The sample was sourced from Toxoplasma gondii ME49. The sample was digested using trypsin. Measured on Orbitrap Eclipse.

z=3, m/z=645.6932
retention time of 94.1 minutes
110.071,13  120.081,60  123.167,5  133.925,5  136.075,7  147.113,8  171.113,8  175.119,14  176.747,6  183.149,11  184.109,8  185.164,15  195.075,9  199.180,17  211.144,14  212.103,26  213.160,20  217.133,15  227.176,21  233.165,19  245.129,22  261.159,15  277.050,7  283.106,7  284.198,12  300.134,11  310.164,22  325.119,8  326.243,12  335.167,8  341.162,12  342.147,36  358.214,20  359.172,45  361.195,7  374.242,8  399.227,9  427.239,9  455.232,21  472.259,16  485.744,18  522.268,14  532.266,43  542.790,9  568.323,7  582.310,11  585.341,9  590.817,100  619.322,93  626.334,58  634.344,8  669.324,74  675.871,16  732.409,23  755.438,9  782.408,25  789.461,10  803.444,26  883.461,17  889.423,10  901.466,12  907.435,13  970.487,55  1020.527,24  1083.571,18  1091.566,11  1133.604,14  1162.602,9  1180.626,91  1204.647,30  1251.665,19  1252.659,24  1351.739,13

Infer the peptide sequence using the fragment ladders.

Precursor (3+) at m/z 645.6932: neutral mass 1934.058 Da.

y ions, from the C-terminus, starting at water plus a proton (19.018):
y1 175.119: +156.101 = R
y2 361.195: +186.076 = W
y4 532.266: +171.071 = tentatively G + N, order unknown
y5 669.324: +137.058 = H
y6 782.408: +113.084 = L/I
y7 883.461: +101.053 = T
y8 970.487: +87.026 = S
y9 1083.571: +113.084 = L/I
y10 1180.626: +97.055 = P
y11 1251.665: +71.039 = A
Subtracting the last y ion from MH+: 683.40 = an unread stretch

b series from the N-terminal end, starting value H+ (1.007):
b2 212.103: +211.096 = tentatively N + P, order unknown
b3 359.172: +147.069 = F
b4 472.259: +113.087 = L/I
b5 585.341: +113.082 = L/I
b7 755.438: +170.097 = tentatively A + V, or G + L/I, order unknown

b 585.341 plus y 1251.665 differs from the neutral mass plus two protons by 99.07 = V

Partial sequence: [211.096]FLLVAPLSTLH[171.071]WR. L is written for L/I.

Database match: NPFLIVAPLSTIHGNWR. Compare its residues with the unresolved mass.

211.096 Da is NP, whose residues add up to 211.096.
171.071 Da is GN, whose residues add up to 171.064.
Peptide mass: 1934.053 Da (calculated).

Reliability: firm, 99%
Fragment assignments:
y1: 175.119
y2: 361.195
y4: 532.266
y5: 669.324
y5++: 335.167
y6: 782.408
y7: 883.461
y8: 970.487
y8++: 485.744
y9: 1083.571
y10: 1180.626
y10++: 590.817
y11: 1251.665
y11++: 626.334
y12++: 675.871
y13++: 732.409
b2: 212.103
b3: 359.172
b4: 472.259
b5: 585.341
b7: 755.438
y10-H2O: 1162.602
y10-NH3++: 582.310
b2-NH3: 195.075
b3-H2O: 341.162
b3-NH3: 342.147
b4-NH3: 455.232
b5-NH3: 568.323
a2: 184.109
internal-VA: 171.113
internal-PL-CO: 183.149
internal-IV-CO: 185.164
internal-LI-CO: 199.180
internal-PL: 211.144
internal-IV: 213.160
internal-PF-CO: 217.133
internal-LI: 227.176
internal-FL-CO: 233.165
internal-PF: 245.129
internal-FL: 261.159
internal-IVA: 284.198
internal-LIV: 326.243
internal-PFL: 358.214
internal-PLST: 399.227
immonium H: 110.071
immonium F: 120.081
y11 13C: 1252.659